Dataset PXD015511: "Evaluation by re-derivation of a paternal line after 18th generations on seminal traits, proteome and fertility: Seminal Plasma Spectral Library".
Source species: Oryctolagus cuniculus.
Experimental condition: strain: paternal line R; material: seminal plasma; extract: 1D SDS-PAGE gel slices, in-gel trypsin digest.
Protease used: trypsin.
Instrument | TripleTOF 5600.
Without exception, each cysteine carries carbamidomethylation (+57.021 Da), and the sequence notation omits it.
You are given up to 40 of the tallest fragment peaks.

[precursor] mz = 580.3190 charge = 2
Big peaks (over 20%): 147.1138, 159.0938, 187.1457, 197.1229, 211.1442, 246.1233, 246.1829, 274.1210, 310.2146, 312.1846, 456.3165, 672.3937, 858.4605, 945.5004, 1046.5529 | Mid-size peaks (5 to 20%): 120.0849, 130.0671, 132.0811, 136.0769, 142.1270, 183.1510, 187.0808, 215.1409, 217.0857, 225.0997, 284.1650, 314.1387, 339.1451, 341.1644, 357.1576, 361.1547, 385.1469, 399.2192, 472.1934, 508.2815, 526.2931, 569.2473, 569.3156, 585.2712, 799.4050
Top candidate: ITSWSEPIVK (prob. 0.99)
Mods: none; Chemical formula: C54H86N12O16; Error: -4.3 ppm; Matched intensity: 65%; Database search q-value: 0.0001; Organism: Oryctolagus cuniculus; Order not shown by the fragments: S5-E6, P7-I8
Peak annotations:
ion	m/z
y1 +K	147.11
y2 +V	246.18
y4 +PI	456.32
y6 +SE	672.39
y7 +W	858.46
y8 +S	945.50
y9 +T	1046.55
b2 +IT	215.14
b3-H2O	284.17
a2	187.15
int PI-CO	183.15
int PI	211.14
int SW-CO	246.12
int SW	274.12
int PIV	310.21
W immonium	159.09